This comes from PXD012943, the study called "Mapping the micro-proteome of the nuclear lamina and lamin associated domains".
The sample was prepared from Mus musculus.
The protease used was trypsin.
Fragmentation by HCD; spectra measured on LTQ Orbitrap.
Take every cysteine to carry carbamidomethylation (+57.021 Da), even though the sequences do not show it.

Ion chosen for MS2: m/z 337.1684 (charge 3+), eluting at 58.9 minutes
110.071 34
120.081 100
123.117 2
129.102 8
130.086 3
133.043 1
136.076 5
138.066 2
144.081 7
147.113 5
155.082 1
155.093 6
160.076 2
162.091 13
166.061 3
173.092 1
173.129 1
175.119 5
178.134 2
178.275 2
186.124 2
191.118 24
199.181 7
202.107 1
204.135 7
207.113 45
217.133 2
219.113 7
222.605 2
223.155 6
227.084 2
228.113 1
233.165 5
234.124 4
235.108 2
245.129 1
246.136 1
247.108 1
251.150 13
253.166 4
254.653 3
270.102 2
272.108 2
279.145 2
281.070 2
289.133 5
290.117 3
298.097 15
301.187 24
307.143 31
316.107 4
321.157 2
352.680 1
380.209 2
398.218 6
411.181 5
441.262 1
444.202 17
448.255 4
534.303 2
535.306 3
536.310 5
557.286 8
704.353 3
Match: SFAFLHCK (99%)
Modifications: only the fixed ones
Molecular formula: C47H68N12O11S
Calculated monoisotopic mass: 1008.4851 Da
Precursor mass error: -1.7 ppm
Explained intensity: 71%
Bond coverage: 6 of 7
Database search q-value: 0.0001
Source protein: Transcription elongation factor SPT5 (Supt5h, O55201)
Position in protein: 618-625
Observed mass: 1008.483 Da
Annotated peaks:
* 147.113 = y1
* 307.143 = y2
* 444.202 = y3
* 222.605 = y3 2+
* 557.286 = y4
* 279.145 = y4 2+
* 704.353 = y5
* 352.680 = y5 2+
* 235.108 = b2
* 129.102 = y1-H2O
* 130.086 = y1-NH3
* 289.133 = y2-H2O
* 290.117 = y2-NH3
* 207.113 = a2
* 191.118 = int(FA-CO)
* 219.113 = int(FA)
* 223.155 = int(LH-CO)
* 251.150 = int(LH)
* 270.102 = int(HC-CO)
* 298.097 = int(HC)
* 398.218 = int(FLH)
* 411.181 = int(LHC)
* 110.071 = immonium H
* 120.081 = immonium F
* 133.043 = immonium C(cam)